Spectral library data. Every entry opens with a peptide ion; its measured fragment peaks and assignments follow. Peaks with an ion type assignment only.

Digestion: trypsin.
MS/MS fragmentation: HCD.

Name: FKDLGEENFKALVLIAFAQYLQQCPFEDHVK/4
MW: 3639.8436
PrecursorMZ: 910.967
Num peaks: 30
276.170 33 b2
347.171 21 internal FAQ
383.239 39 y3
391.196 24 b3
397.280 19 internal ALVL
489.196 20 internal PFED
498.268 18 y4
627.309 21 y5
640.317 17 b11 2+
696.859 23 b12 2+
746.391 42 b13 2+
802.936 42 b14 2+
859.475 27 b15 2+
871.428 100 y7
894.994 48 b16 2+
895.499 62 b16 2+ 13C
933.438 20 b8
968.524 23 b17 2+
974.439 73 y8
1004.050 31 b18 2+
1068.077 30 b19 2+
1085.466 26 y9-NH3
1102.494 42 y9
1122.559 20 y29 3+
1213.526 37 y10-NH3
1230.559 28 y10
1231.558 31 y10 13C
1343.641 26 y11
1344.644 26 y11 13C
1506.688 18 y12
P(correct): 0.99